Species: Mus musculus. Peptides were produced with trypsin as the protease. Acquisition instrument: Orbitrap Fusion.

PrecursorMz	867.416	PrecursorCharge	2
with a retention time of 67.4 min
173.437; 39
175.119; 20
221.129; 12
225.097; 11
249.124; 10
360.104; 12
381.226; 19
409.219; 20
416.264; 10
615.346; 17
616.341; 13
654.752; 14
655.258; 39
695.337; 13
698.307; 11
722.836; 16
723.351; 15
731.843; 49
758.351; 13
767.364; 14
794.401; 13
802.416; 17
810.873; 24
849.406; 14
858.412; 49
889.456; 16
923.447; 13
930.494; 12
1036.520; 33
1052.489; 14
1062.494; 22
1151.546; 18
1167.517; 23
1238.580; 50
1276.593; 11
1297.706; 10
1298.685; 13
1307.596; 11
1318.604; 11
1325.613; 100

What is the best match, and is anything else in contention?
ISAHSSDFSWAELQR, 0.99

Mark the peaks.
175.12 → y1
416.26 → y3
616.34 → y5
802.42 → y6
889.46 → y7
1036.52 → y8
1151.55 → y9
1238.58 → y10
1325.61 → y11
731.84 → y12 2+
767.36 → y13 2+
810.87 → y14 2+
409.22 → b4
698.31 → b7
1307.60 → y11-H2O
722.84 → y12-H2O 2+
758.35 → y13-H2O 2+
381.23 → a4
858.41 → precursor-H2O 2+
225.10 → HS internal

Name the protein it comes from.
Glycerophosphoinositol inositolphosphodiesterase GDPD2 (Gdpd2, Q9ESM6), residues 290 to 304.

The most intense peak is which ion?
Peak at m/z 1325.613, assigned y11: the last 11 residues (SSDFSWAELQR), charge 1+.

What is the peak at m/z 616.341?
m/z 616.341: y5, the last 5 residues (AELQR), charge 1+.